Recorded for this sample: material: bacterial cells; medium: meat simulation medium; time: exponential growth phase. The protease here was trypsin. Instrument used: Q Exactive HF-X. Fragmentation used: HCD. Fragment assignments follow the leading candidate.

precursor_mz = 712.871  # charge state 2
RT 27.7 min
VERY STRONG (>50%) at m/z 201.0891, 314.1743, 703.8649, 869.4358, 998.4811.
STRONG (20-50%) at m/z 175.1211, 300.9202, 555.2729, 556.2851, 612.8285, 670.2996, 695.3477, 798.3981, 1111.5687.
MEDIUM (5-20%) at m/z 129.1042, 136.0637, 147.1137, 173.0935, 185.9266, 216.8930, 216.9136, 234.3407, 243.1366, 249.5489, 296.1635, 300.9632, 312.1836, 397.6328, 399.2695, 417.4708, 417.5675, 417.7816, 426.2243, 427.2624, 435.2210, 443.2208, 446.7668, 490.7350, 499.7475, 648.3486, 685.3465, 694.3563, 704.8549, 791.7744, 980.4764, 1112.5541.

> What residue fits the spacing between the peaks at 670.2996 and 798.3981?
Gap: 128.0985 | Match: lysine (K) | Residue mass: 128.0950

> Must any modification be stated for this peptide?
No.

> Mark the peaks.
175.1211 (y1), 312.1836 (y2), 426.2243 (y3), 555.2729 (y4), 670.2996 (y5), 798.3981 (y6), 869.4358 (y7), 435.2210 (y7^2), 998.4811 (y8), 499.7475 (y8^2), 1111.5687 (y9), 556.2851 (y9^2), 612.8285 (y10^2), 648.3486 (y11^2), 201.0891 (b2), 314.1743 (b3), 427.2624 (b4), 980.4764 (y8-H2O), 490.7350 (y8-H2O^2), 296.1635 (b3-H2O), 173.0935 (a2), 703.8649 (parent-H2O^2), 243.1366 (internal LE)

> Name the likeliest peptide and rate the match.
#1 EALLEAKDENHR | firm

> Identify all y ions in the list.
y1, y2, y3, y4, y5, y6, y7, y8, y9, y10 and y11.

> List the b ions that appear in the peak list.
b2, b3 and b4.